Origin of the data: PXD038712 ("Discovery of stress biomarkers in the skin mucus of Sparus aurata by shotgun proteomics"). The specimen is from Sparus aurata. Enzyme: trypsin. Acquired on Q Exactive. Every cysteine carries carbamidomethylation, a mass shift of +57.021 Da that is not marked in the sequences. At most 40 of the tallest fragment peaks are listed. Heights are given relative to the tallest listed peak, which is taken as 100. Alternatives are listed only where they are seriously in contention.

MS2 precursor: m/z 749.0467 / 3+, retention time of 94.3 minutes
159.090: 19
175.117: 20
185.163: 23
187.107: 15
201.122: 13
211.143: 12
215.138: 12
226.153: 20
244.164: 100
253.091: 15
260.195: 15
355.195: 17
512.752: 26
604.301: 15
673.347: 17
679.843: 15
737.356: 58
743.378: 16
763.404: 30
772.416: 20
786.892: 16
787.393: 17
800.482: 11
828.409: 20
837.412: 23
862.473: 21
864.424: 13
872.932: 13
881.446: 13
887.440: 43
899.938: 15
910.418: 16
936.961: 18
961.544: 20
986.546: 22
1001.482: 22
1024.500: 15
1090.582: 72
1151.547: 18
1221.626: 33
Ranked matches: {"[Gln->pyro-Glu]-QLVARPDVVEMHDVTAQEPK": "99%"}
Formula: C97H157N27O32S | Error: -1.2 ppm | Explained intensity: 75% | Bond coverage: 12 of 19 | From protein: Splicing factor 3b, subunit 2 (SF3B2, A0A671VAC5) | Location: 453-472 | Species: Sparus aurata | Stretches of unproven order: Q1-D7, P19-K20
Peak labels:
187.107	y3^2+
201.122	internal VT
226.153	y2-18
244.164	y2
253.091	internal HD
355.195	y3-18
512.752	y9^2+
673.347	y6
679.843	b12^2+
737.356	b13^2+
763.404	b7
772.416	y7
786.892	b14^2+
787.393	b14^2+ 13C
828.409	b15-18^2+
837.412	b15^2+
862.473	b8
864.424	b16-17^2+
872.932	b16^2+
887.440	y8
936.961	b17^2+
961.544	b9
1001.482	b18^2+
1024.500	y9
1090.582	b10
1221.626	b11